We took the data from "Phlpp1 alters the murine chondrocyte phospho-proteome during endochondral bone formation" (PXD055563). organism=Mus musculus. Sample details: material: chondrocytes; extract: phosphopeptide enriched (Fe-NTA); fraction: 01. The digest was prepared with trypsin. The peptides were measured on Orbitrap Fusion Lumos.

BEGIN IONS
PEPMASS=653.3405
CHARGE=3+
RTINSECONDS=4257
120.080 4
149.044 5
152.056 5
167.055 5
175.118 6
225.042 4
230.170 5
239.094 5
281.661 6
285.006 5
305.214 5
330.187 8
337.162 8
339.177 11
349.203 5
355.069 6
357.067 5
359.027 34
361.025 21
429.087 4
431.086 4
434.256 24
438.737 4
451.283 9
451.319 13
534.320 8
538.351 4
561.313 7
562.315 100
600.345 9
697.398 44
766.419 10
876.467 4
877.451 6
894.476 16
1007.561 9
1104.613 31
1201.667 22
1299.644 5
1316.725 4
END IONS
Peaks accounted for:
175.118 → y1
305.214 → cleaved tag
349.203 → y6++
434.256 → b1
534.320 → a2
562.315 → b2
600.345 → y5
697.398 → y6
766.419 → y7-H3PO4
894.476 → y8-H3PO4
1007.561 → y9-H3PO4
1104.613 → y10-H3PO4
1201.667 → y11-H3PO4
1299.644 → y11
Interpretation: (+304.21)-EQPPPLQS(+79.97)PPQSLR
Certainty: 99%
Precursor error: +0.1 ppm
Explained intensity: 60%
Bond coverage: 6 of 13
From protein: Mitotic deacetylase associated SANT domain protein (Mideas, E9Q2I4)
Position in protein: 27-40
Protein's organism: Mus musculus
Neutral mass: 1957.000 Da
Order not fixed by the main ion series: P4-S8, P10-L13